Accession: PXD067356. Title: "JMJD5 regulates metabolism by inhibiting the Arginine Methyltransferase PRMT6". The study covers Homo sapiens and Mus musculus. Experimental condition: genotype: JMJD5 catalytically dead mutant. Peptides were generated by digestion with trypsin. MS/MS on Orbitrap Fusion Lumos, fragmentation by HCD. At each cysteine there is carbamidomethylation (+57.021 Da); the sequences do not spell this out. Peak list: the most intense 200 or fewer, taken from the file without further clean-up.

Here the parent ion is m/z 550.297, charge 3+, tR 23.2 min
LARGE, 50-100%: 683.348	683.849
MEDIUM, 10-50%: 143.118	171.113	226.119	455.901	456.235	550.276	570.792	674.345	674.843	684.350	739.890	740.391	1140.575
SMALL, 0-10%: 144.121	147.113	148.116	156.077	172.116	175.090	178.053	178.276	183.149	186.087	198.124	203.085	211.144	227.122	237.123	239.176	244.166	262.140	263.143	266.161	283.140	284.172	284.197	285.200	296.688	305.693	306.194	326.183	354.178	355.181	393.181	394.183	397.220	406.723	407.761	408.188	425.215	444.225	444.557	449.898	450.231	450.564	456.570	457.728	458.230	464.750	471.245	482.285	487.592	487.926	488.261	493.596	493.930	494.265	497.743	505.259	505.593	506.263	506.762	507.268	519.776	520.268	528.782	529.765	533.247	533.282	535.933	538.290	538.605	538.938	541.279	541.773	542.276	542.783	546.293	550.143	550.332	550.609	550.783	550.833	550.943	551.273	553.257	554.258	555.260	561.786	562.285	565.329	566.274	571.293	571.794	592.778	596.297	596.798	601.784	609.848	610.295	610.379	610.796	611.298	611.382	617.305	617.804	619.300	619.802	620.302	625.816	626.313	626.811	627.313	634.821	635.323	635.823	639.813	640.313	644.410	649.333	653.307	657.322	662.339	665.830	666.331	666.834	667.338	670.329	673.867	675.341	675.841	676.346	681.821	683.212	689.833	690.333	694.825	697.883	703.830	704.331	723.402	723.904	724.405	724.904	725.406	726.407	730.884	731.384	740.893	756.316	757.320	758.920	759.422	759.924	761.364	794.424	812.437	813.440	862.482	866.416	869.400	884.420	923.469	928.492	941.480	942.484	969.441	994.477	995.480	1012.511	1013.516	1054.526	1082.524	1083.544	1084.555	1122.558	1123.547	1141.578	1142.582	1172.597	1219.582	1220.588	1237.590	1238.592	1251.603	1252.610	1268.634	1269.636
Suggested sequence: AVIPQGAAESDGRIHK
Probability: 0.99
Close rivals: -
PTMs: none
Formula: C70H117N23O23
Intensity explained: 42%
Bond coverage: 10 of 15
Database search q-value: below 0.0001
Protein: Tyrosine-protein phosphatase non-receptor type 13 (PTPN13, Q12923)
Protein positions: 1399-1414
Protein's organism: Homo sapiens
Observed mass: 1647.869 Da
Order not fixed by the main ion series: A1-V2, G6-A7, S10-D11, G12-I14
Assignments:
143.118 → a2
144.121 → a2 isotope
147.113 → y1
148.116 → y1 isotope
171.113 → b2
172.116 → b2 isotope
183.149 → internal IP-CO
186.087 → internal QG
198.124 → internal PQ-CO
211.144 → internal IP
226.119 → internal PQ
227.122 → internal PQ isotope
266.161 → y2-H2O
283.140 → internal PQG
284.172 → y2
284.197 → b3
285.200 → b3 isotope
305.693 → y5^2
306.194 → y5^2 isotope
354.178 → internal PQGA
355.181 → internal PQGA isotope
406.723 → y7^2
425.215 → internal PQGAA
455.901 → y13^3
456.235 → y13^3 isotope
456.570 → y13^3 2nd isotope
471.245 → y8^2
493.596 → y14^3
493.930 → y14^3 isotope
494.265 → y14^3 2nd isotope
506.762 → y9^2
554.258 → internal PQGAAE
555.260 → internal PQGAAE isotope
561.786 → y11-H2O^2
562.285 → y11-H2O^2 isotope
570.792 → y11^2
571.293 → y11^2 isotope
571.794 → y11^2 2nd isotope
610.379 → y5
611.382 → y5 isotope
625.816 → y12-H2O^2
626.313 → y12-NH3^2
626.811 → y12-NH3^2 isotope
627.313 → y12-NH3^2 2nd isotope
634.821 → y12^2
635.323 → y12^2 isotope
635.823 → y12^2 2nd isotope
674.843 → b14-NH3^2
675.341 → b14-NH3^2 isotope
675.841 → b14-NH3^2 2nd isotope
676.346 → b14-NH3^2 3rd isotope
730.884 → y14-H2O^2
731.384 → y14-H2O^2 isotope
739.890 → y14^2
740.391 → y14^2 isotope
740.893 → y14^2 2nd isotope
794.424 → y7-H2O
812.437 → y7
813.440 → y7 isotope
923.469 → y8-H2O
941.480 → y8
942.484 → y8 isotope
1012.511 → y9
1013.516 → y9 isotope
1122.558 → y11-H2O
1123.547 → y11-NH3
1140.575 → y11
1141.578 → y11 isotope
1142.582 → y11 2nd isotope
1251.603 → y12-NH3
1252.610 → y12-NH3 isotope
1268.634 → y12
1269.636 → y12 isotope